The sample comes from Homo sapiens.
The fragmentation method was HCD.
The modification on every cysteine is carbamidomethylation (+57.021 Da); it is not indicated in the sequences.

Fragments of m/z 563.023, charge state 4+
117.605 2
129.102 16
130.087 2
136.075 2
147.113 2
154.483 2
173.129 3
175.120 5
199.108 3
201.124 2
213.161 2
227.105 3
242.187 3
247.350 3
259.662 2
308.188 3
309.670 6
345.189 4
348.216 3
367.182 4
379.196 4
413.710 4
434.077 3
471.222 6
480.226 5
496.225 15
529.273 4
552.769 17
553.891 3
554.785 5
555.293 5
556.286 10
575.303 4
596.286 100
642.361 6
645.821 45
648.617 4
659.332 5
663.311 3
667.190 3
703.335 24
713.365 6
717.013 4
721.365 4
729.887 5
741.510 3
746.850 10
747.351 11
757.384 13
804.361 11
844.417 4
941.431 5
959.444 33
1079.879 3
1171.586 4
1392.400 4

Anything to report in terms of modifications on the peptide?
No, none to report.

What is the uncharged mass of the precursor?
By the relation M = (m/z − 1.00728) × 4, M is 2248.063 Da.

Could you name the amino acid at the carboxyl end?
Arginine, R.

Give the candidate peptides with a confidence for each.
TSRPSLDSDVSLEEDRESAR (very strong)

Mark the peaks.
- 175.12: y1
- 309.67: y5^2+
- 367.18: y6^2+
- 496.23: y8^2+
- 552.77: y9^2+
- 596.29: y10^2+
- 645.82: y11^2+
- 703.34: y12^2+
- 746.85: y13^2+
- 804.36: y14^2+
- 345.19: b3
- 529.27: b5
- 642.36: b6
- 757.38: b7
- 379.20: b7^2+
- 844.42: b8
- 959.44: b9
- 480.23: b9^2+
- 413.71: b8-H2O^2+
- 941.43: b9-H2O
- 471.22: b9-H2O^2+
- 173.13: SL-CO internal
- 201.12: SL internal
- 747.35: y13^2+ M+1